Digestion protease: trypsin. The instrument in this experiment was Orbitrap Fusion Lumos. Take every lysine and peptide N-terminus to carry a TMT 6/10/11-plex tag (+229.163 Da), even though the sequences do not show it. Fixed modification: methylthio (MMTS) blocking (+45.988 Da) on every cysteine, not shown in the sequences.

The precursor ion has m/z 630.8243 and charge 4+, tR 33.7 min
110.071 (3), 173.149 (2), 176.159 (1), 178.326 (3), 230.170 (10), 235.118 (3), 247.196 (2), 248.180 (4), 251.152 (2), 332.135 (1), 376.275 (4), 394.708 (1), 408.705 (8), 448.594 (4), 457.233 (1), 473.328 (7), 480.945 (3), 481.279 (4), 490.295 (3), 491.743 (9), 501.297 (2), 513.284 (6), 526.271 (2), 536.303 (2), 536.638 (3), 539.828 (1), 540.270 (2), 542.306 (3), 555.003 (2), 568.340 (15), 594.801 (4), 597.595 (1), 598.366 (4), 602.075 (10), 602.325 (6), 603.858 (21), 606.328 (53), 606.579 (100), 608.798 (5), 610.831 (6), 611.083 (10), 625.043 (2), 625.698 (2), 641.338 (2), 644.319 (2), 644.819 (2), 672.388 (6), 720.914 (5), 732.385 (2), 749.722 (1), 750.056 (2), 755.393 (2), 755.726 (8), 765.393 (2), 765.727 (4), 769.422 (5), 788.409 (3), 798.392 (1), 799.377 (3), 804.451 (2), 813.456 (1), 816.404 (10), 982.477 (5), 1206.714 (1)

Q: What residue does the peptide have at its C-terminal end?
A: K (lysine).

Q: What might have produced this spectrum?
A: RDEGEPS[Phospho]PHAGVCKPK
Confidence: confident

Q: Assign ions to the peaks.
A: 376.275 -> y1 | 473.328 -> y2 | 490.295 -> y4++ | 539.828 -> y5++ | 568.340 -> y6++ | 1206.714 -> y7 | 603.858 -> y7++ | 672.388 -> y8++ | 448.594 -> y8+++ | 720.914 -> y9++ | 480.945 -> y9+++ | 501.297 -> b2 | 251.152 -> b2++ | 816.404 -> b5 | 408.705 -> b5++ | 457.233 -> b6++ | 798.392 -> b5-H2O | 799.377 -> b5-NH3 | 982.477 -> b7-H3PO4 | 491.743 -> b7-H3PO4++ | 540.270 -> b8-H3PO4++ | 608.798 -> b9-H3PO4++ | 644.319 -> b10-H3PO4++ | 788.409 -> a5 | 606.328 -> p-H3PO4++++ | 235.118 -> PH internal | 110.071 -> immonium H | 230.170 -> tag ion | 481.279 -> y9+++ isotope | 606.579 -> p-H3PO4++++ isotope | 644.819 -> b10-H3PO4++ isotope

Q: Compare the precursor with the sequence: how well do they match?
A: The deviation from the calculated m/z of 630.8231 is +1.8 ppm.

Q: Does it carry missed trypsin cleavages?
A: The enzyme failed to cut after R1, giving a count of 1.

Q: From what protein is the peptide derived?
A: Nuclear receptor corepressor 1 (Ncor1, Q60974), residues 2323 to 2338.